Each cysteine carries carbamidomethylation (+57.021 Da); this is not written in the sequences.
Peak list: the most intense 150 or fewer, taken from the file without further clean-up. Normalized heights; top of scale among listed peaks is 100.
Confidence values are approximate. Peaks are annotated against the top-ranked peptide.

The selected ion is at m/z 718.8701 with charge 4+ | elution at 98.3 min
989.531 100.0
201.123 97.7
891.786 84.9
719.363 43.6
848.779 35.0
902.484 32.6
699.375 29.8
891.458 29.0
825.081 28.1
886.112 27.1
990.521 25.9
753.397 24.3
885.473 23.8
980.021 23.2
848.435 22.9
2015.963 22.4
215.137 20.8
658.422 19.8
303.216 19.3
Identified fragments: 303.216 (y2), 658.422 (y5), 902.484 (y7), 989.531 (y8), 753.397 (y19(3+)), 848.435 (y22(3+)), 891.458 (y23(3+)), 201.123 (b2), 885.473 (y7-NH3), 891.786 (y23(3+) M+1)
Best hit: SLEADVYHLELKDAADISDELLEKR [probable]
Elemental formula: C125H202N32O45 | Theoretical neutral mass: 2871.4502 Da | Precursor mass error: +0.4 ppm | Explained intensity: 64% | Bond coverage: 7 of 24 | Source protein: Carbamoyl phosphate synthase pyrimidine-specific large chain (pyrAB, P25994) | Protein positions: 399-423 | Neutral mass: 2871.451 Da | Residues whose order the peaks leave open: S1-L2, A4-V6, Y7-I17, D19-E20, L21-E23, K24-R25

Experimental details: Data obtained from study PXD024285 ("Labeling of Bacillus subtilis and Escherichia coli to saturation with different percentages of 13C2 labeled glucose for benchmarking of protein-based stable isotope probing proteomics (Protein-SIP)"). The study's record names Escherichia coli and Bacillus subtilis subsp. subtilis 6051-HGW. Proteolysis was carried out with trypsin. The spectra come from Q Exactive Plus, and fragmentation was by HCD.